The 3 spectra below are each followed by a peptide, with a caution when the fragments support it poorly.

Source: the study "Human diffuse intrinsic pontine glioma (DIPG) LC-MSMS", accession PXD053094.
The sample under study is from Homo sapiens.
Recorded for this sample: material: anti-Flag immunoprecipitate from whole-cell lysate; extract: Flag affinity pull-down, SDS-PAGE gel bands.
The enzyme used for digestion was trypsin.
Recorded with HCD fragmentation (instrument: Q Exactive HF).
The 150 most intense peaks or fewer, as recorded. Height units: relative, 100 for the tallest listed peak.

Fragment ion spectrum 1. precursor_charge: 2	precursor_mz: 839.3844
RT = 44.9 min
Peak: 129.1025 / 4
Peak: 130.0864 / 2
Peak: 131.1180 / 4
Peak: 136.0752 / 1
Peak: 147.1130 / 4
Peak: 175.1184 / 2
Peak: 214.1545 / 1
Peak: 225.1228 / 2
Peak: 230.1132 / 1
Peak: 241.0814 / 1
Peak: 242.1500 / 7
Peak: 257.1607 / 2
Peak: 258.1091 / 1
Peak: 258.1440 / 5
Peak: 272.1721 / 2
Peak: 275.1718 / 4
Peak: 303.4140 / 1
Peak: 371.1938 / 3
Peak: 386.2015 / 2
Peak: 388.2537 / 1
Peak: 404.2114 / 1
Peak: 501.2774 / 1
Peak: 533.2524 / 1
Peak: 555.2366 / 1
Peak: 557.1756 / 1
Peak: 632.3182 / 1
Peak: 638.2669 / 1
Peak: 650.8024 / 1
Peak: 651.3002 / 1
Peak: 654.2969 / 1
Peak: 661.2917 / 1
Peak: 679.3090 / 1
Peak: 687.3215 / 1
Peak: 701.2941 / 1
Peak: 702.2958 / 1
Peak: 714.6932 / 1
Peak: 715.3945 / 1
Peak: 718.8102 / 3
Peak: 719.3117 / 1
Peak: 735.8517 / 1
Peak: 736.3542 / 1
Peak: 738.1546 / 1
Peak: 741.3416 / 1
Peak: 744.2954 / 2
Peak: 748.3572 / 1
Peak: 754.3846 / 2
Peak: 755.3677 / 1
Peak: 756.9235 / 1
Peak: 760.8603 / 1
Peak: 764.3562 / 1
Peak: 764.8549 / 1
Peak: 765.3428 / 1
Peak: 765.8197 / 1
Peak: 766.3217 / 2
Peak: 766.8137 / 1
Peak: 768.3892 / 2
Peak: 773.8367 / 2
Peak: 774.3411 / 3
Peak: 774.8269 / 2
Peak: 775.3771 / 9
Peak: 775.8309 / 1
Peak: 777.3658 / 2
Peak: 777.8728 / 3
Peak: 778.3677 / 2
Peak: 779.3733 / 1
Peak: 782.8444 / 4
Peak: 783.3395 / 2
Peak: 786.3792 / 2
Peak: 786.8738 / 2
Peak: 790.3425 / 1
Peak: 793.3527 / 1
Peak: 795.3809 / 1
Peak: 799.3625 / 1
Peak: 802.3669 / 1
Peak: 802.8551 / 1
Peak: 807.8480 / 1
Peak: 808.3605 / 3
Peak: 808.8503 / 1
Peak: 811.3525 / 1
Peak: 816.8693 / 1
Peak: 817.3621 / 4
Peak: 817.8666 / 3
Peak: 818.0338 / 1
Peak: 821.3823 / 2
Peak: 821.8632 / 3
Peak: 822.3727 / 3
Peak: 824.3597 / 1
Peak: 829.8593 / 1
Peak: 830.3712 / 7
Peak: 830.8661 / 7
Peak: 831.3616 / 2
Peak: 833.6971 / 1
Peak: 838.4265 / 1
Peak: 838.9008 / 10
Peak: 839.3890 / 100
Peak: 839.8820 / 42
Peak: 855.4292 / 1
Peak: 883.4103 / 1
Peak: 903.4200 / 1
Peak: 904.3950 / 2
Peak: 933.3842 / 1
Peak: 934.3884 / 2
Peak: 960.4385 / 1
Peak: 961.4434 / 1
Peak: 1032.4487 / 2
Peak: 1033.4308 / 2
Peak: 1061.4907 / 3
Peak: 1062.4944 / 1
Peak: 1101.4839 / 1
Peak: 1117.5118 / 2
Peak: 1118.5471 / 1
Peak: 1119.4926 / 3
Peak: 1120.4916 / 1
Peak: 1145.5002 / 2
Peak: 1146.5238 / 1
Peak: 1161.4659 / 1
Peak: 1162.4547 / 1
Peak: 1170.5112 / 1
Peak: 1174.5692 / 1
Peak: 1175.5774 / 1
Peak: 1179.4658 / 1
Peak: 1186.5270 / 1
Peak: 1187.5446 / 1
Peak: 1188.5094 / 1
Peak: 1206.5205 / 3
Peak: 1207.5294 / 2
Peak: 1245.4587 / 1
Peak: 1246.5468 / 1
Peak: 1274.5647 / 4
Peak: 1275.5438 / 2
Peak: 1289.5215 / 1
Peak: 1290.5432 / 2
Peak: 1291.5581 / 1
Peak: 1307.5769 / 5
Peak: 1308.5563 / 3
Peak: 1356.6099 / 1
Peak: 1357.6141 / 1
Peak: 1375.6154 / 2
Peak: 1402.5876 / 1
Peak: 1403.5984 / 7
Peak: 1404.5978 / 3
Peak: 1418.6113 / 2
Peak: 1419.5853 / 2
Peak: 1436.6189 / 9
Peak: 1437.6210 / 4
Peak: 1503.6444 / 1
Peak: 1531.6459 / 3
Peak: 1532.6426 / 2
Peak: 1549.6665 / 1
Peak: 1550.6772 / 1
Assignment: unidentified

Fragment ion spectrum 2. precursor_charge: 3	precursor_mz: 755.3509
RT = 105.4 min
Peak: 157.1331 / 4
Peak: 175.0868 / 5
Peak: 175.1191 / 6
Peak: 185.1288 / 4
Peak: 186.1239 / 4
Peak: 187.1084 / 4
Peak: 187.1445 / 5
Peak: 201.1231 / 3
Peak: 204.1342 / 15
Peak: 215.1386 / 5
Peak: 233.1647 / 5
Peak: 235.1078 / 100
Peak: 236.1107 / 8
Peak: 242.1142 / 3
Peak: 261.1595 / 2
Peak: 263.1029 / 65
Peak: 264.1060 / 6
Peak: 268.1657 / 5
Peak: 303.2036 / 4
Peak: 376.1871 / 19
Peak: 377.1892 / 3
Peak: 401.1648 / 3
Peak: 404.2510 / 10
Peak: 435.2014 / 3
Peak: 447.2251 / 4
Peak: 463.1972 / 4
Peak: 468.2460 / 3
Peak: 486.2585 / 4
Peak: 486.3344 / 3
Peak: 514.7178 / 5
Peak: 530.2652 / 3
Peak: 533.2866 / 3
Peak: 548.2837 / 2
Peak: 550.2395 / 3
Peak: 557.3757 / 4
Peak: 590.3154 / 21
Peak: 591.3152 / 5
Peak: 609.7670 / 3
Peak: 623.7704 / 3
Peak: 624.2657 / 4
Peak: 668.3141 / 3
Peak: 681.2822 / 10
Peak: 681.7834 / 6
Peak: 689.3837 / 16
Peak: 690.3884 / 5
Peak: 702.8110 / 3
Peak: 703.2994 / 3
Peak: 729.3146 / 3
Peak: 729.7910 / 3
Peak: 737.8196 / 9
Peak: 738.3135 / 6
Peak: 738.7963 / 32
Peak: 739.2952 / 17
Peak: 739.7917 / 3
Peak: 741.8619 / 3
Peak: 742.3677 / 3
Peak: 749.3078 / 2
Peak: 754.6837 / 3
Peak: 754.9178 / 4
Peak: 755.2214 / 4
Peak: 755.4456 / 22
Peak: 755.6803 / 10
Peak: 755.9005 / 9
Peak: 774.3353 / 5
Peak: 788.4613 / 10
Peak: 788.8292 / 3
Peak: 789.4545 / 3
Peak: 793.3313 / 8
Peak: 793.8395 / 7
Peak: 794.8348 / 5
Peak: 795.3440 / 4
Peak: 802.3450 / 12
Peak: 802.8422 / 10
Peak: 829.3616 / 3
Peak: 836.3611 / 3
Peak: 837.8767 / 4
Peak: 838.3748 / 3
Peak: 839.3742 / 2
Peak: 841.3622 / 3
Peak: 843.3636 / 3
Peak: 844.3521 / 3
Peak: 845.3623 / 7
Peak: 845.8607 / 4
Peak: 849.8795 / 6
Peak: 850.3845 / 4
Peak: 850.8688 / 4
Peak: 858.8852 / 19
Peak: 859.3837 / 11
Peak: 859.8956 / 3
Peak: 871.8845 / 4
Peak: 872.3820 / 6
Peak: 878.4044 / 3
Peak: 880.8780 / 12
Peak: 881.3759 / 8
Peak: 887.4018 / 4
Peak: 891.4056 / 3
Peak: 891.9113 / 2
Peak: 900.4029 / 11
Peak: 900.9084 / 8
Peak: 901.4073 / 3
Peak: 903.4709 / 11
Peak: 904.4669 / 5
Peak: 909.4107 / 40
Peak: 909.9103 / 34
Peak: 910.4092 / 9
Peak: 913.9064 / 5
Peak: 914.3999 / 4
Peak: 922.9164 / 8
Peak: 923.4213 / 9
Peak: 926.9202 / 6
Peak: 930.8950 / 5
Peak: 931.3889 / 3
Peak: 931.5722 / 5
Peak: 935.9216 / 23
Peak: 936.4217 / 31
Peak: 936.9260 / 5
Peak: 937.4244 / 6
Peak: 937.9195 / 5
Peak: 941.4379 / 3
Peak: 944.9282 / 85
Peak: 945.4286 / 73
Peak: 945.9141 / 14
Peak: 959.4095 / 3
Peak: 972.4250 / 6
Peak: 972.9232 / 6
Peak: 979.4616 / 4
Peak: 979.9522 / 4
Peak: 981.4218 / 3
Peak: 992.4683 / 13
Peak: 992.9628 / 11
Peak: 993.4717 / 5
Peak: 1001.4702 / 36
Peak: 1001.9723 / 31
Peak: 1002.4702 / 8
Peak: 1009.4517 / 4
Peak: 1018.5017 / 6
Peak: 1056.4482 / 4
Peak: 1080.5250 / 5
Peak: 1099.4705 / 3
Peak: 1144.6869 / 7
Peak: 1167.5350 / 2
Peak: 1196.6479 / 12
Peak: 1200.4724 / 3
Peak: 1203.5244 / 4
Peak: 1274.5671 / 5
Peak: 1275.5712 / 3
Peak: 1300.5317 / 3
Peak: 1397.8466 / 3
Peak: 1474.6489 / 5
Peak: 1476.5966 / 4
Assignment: DFIATLEAEAFDDVVGETVGK and a calcium ion in place of two protons (+37.947 Da), position not fixed by the fragments
Certainty: 90%
Protein match: Microtubule-associated protein 4 (MAP4, P27816)
Position in protein: 24-44
Fragment annotation: internal-IA-CO 157.13, internal-IA 185.13, y2-H2O 186.12, y2-NH3 187.11, internal-TL-CO 187.14, internal-TV 201.12, y2 204.13, internal-TL 215.14, internal-FI-CO 233.16, a2 235.11, a2+i 236.11, internal-FI 261.16, b2 263.10, b2+i 264.11, y3 303.20, b3 376.19, b3+i 377.19, y4 404.25, b4 447.23, b5-H2O 530.27, y6 590.32, y6+i 591.32, y7 689.38, y7+i 690.39, y14-NH3^2 729.31, y14^2 737.82, y8 788.46, y15-H2O^2 793.33, y15-H2O^2+i 793.84, y15^2 802.35, y15^2+i 802.84, y16-H2O^2 849.88, y16-H2O^2+i 850.38, y16^2 858.89, y16^2+i 859.38, y17-H2O^2 900.40, y17-H2O^2+i 900.91, y17-H2O^2+2i 901.41, y9 903.47, y9+i 904.47, y17^2 909.41, y17^2+i 909.91, y17^2+2i 910.41, y18-H2O^2 935.92, y18-NH3^2 936.42, y18-NH3^2+i 936.93, y18-NH3^2+2i 937.42, y18-NH3^2+3i 937.92, y18^2 944.93, y18^2+i 945.43, y19-H2O^2 992.47, y19-H2O^2+i 992.96, y19-H2O^2+2i 993.47, y19^2 1001.47, y19^2+i 1001.97, y19^2+2i 1002.47, y10 1018.50, b10 1099.47, y14 1474.65, b13 1476.60

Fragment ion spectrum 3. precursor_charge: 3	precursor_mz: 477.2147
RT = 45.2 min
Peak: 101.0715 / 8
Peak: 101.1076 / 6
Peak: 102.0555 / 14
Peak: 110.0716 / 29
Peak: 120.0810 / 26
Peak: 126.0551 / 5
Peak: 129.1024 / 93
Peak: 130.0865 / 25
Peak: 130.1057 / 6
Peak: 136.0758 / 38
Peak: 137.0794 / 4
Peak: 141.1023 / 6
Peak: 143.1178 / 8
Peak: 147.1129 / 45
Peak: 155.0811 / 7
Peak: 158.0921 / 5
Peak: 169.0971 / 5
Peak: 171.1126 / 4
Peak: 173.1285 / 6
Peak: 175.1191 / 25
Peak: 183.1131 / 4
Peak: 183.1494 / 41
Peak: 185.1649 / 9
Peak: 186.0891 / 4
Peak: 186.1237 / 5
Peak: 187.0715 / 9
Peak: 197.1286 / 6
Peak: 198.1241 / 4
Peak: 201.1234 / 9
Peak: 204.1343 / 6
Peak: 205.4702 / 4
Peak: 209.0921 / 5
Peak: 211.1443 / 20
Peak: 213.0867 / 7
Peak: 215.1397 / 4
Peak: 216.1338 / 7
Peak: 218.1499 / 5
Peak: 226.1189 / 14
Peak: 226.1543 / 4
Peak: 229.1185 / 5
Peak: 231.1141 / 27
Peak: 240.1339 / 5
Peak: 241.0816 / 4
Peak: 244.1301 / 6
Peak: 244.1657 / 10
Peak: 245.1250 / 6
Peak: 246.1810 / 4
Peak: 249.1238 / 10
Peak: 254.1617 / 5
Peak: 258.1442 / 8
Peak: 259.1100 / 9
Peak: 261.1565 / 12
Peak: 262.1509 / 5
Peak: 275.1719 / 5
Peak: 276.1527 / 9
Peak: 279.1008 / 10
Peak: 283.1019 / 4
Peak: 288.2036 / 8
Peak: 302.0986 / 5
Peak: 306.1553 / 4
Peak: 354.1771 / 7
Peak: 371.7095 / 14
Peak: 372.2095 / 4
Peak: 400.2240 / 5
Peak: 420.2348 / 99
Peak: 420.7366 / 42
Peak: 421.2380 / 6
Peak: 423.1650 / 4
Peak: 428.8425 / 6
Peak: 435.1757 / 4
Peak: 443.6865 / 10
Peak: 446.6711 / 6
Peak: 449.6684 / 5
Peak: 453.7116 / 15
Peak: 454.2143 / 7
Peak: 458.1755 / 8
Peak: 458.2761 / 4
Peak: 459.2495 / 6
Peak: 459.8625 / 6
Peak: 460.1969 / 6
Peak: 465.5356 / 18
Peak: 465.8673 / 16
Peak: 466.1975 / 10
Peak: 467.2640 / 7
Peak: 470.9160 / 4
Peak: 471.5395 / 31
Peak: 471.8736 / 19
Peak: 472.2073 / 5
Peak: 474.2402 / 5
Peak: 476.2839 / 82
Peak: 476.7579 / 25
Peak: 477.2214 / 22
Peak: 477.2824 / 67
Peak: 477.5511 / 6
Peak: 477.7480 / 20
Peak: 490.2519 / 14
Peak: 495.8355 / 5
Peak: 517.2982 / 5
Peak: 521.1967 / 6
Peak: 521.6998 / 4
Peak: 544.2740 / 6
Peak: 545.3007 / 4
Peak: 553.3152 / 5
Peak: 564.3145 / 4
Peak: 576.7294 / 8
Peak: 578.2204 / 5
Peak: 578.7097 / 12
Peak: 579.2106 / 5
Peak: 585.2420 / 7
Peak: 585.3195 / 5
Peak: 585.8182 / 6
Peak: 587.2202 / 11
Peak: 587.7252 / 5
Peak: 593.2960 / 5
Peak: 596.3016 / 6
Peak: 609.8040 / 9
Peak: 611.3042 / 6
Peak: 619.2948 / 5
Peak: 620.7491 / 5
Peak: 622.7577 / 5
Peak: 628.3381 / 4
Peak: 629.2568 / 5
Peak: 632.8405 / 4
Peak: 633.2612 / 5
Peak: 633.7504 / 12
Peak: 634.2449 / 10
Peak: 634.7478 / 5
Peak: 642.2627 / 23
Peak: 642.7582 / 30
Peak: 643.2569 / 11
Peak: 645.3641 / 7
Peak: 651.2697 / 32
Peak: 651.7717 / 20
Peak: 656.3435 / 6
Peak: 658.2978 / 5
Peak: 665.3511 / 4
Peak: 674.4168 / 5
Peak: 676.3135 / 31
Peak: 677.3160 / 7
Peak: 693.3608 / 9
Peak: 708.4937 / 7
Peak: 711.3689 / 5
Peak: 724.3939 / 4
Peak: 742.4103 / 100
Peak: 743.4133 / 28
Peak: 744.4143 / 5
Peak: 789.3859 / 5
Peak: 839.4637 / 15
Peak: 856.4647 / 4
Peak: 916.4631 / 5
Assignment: KGTVEGFEPADNK + a calcium ion in place of two protons (+37.947 Da) (site open)
Certainty: 90%
Protein match: Signal recognition particle 14 kDa protein (SRP14, P37108)
Position in protein: 43-55
Fragment annotation: a1 101.11, immonium E 102.06, immonium F 120.08, y1-H2O 129.10, y1-NH3 130.09, y1-H2O+i 130.11, y1 147.11, b2-NH3 169.10, b2 186.12, y2-NH3 244.13, b5^2 258.14, y2 261.16, b8-NH3^2 435.18, b8^2 443.69, y8-NH3^2 449.67, y8^2 458.18, p-NH3^3 471.54, p-NH3^3+i 471.87, p-NH3^3+2i 472.21, y5 544.27, b11-NH3^2 576.73, b11^2 585.24, y11^2 622.76, b12-H2O^2 633.26, b12-NH3^2 633.75, b12^2 642.26, y12-NH3^2 642.76, y12-NH3^2+i 643.26, y12^2 651.27, y12^2+i 651.77